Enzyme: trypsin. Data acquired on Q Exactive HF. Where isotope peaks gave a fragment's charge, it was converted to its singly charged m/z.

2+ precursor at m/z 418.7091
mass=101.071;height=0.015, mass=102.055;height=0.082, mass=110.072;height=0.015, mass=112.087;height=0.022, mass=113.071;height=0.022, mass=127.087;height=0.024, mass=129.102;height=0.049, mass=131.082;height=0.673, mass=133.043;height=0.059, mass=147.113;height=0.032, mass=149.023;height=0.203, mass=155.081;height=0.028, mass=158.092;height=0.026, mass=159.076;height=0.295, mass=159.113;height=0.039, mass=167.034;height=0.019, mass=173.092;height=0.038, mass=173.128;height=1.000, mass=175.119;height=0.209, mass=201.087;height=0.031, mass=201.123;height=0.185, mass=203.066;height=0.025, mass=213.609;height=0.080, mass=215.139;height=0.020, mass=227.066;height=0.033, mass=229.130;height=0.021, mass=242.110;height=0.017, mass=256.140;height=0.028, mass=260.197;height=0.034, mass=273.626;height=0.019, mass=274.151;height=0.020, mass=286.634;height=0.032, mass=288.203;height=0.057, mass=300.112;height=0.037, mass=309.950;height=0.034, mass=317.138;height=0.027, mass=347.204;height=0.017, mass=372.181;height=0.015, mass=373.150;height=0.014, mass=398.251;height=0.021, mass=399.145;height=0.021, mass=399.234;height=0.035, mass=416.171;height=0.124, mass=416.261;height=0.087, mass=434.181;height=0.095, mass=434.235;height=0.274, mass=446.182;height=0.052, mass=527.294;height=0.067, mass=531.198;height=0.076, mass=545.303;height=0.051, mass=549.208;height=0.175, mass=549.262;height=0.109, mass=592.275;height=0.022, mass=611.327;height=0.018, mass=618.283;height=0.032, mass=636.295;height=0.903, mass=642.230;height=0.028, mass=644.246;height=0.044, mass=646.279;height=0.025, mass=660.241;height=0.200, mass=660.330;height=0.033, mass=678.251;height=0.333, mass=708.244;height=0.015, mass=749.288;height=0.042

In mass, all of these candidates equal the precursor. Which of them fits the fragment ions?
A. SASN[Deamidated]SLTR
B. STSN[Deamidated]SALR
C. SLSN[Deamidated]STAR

The peptide is SLSN[Deamidated]STAR (C).

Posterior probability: 99%
Labelled peaks: 112.09 is immonium R-NH3; 155.08 is int. TA-H2O; 158.09 is y1-NH3; 173.09 is int. TA; 173.13 is a2; 175.12 is y1; 201.12 is b2; 203.07 is int. SN[Deamidated]; 229.13 is y2-NH3; 347.20 is y3; 434.24 is y4; 549.26 is y5; 618.28 is y6-H2O; 636.30 is y6